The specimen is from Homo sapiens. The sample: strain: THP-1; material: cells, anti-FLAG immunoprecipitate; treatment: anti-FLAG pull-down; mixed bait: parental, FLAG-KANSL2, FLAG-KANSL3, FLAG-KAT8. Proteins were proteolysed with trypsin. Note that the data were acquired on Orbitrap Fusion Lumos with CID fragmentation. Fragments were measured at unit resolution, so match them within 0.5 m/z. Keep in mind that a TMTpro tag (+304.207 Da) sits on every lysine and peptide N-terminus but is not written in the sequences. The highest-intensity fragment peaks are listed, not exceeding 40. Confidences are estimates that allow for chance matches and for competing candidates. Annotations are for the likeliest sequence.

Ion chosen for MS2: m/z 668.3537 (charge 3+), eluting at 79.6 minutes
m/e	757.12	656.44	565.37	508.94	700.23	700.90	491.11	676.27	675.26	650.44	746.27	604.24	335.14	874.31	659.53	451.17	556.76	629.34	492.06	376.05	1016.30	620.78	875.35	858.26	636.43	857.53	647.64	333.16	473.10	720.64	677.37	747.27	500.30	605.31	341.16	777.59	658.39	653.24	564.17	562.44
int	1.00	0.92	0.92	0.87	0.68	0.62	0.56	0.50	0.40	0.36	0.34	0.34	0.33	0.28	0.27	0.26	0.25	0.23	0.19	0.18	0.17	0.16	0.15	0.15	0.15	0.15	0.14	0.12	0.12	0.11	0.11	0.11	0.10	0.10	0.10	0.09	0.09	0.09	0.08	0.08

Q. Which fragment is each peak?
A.
376.05 y3
491.11 y4
604.24 y5
675.26 y6
746.27 y7
874.31 y8
676.27 b4
1016.30 b7
565.37 b8++
629.34 b9++
700.23 b11++
757.12 b12++
473.10 y4-H2O
492.06 y4 M+1
605.31 y5 M+1
677.37 b4 M+1
747.27 y7 M+1
875.35 y8 M+1

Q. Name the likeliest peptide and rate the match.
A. GLSNPNELQAAIDSNR
ID confidence: 0.99

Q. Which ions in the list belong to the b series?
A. b4, b7, b8, b9, b11 and b12.

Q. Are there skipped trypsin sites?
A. Missed sites: 0.

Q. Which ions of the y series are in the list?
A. y3, y4, y5, y6, y7 and y8.